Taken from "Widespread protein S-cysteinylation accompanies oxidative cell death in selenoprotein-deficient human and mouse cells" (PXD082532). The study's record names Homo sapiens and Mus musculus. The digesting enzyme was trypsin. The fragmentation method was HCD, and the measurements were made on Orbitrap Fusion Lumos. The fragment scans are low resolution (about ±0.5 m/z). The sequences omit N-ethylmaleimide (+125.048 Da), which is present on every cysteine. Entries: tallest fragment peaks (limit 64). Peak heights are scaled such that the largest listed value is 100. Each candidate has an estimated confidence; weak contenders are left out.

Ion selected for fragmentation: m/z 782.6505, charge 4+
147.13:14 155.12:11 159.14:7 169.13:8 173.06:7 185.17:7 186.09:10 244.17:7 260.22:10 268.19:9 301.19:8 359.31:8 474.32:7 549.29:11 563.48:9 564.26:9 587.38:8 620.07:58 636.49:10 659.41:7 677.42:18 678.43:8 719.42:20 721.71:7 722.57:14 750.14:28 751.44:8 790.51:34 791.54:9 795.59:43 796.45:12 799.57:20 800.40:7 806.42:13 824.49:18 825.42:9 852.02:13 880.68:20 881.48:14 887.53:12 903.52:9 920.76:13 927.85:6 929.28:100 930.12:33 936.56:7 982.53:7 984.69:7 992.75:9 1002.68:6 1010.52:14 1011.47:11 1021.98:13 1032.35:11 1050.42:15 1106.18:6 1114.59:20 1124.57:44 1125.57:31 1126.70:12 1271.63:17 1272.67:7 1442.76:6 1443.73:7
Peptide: [+42.0106]-EAALHIFWNFPGIFGNQQQHYLDVIK (medium)
Observed mass: 3126.573 Da
Peaks accounted for:
- 147.13: y1
- 260.22: y2
- 359.31: y3
- 474.32: y4
- 587.38: y5
- 887.53: y7
- 1442.76: y12
- 795.59: y13²⁺
- 852.02: y14²⁺
- 880.68: y15²⁺
- 620.07: y16³⁺
- 1002.68: y17²⁺
- 1443.73: y24²⁺
- 564.26: b5
- 677.42: b6
- 824.49: b7
- 1010.52: b8
- 1124.57: b9
- 659.41: b6-H2O
- 806.42: b7-H2O
- 982.53: a8
- 636.49: b10²⁺ or y10²⁺
- 929.28: y16²⁺ or b16²⁺
- 1271.63: b10 or y10
- 159.14: imm(W)
- 678.43: b6 M+1
- 825.42: b7 M+1
- 1011.47: b8 M+1
- 1125.57: b9 M+1